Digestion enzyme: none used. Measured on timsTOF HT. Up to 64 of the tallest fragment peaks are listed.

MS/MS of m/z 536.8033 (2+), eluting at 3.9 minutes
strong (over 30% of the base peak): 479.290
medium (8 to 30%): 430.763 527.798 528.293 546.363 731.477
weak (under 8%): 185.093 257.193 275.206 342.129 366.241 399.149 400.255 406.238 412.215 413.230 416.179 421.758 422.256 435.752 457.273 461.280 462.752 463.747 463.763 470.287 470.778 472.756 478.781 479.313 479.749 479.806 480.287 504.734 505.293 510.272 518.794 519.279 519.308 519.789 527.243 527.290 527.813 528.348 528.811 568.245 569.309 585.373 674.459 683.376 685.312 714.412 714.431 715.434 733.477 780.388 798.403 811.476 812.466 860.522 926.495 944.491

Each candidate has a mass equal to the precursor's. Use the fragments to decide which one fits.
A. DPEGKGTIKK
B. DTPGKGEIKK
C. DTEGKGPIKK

Answer: A

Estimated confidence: 99%
Fragment matches: 185.093 [a2], 275.206 [y2], 342.129 [b3], 366.241 [y7(2+)], 399.149 [b4], 400.255 [internal-KGTI], 412.215 [internal-PEGK], 421.758 [y8-18(2+)], 422.256 [y8-17(2+)], 430.763 [y8(2+)], 463.747 [b9(2+)], 470.287 [y9-18(2+)], 470.778 [y9-17(2+)], 479.290 [y9(2+)], 527.243 [b5], 527.798 [p-18(2+)], 528.293 [p-17(2+)], 528.348 [y5-18], 546.363 [y5], 674.459 [y6], 685.312 [b7], 731.477 [y7], 780.388 [b8-18], 798.403 [b8], 860.522 [y8], 926.495 [b9]